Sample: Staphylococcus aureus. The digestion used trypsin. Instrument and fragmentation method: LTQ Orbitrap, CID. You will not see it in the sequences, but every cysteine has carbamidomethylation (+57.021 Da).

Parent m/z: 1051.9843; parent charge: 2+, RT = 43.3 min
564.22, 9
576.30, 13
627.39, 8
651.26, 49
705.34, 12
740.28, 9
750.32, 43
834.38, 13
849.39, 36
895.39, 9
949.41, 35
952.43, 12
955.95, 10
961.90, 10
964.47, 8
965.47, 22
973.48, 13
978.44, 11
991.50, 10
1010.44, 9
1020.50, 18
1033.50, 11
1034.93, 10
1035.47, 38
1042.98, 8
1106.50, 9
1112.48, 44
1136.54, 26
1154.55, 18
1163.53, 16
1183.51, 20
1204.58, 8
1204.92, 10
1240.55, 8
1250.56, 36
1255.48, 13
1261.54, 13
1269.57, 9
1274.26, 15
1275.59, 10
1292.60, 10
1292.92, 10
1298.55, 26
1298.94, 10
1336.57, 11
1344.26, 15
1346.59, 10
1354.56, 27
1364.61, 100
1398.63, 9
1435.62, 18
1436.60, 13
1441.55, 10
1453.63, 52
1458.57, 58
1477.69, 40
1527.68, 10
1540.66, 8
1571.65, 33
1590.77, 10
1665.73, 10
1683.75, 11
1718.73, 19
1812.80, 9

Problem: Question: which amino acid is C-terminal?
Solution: K (lysine).

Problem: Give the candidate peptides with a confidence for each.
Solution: VTLAFLCDAYDEEGVEGSK 99%

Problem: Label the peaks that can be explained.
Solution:
576.30	y6
705.34	y7 +E
834.38	y8 +E
949.41	y9 +D
1112.48	y10 +Y
1183.51	y11 +A
1298.55	y12 +D
1458.57	y13 +C
1571.65	y14 +L
1718.73	y15 +F
895.39	y16++ +A
991.50	b9
1154.55	b10 +Y
1269.57	b11 +D
1398.63	b12 +E
1527.68	b13 +E
1683.75	b15 +GV
1812.80	b16 +E
1441.55	y13-NH3
627.39	b6-H2O
973.48	b9-H2O
1136.54	b10-H2O
1665.73	b15-H2O
1042.98	prec-H2O++

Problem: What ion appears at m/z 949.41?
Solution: The ion y9 accounts for m/z 949.41: the last 9 residues (DEEGVEGSK), charge 1+.

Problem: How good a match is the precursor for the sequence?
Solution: The expected m/z is 1051.9830, making the error +1.3 ppm.

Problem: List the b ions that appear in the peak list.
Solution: b9, b10, b11, b12, b13, b15 and b16.

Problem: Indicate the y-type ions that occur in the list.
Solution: y6, y7, y8, y9, y10, y11, y12, y13, y14, y15 and y16.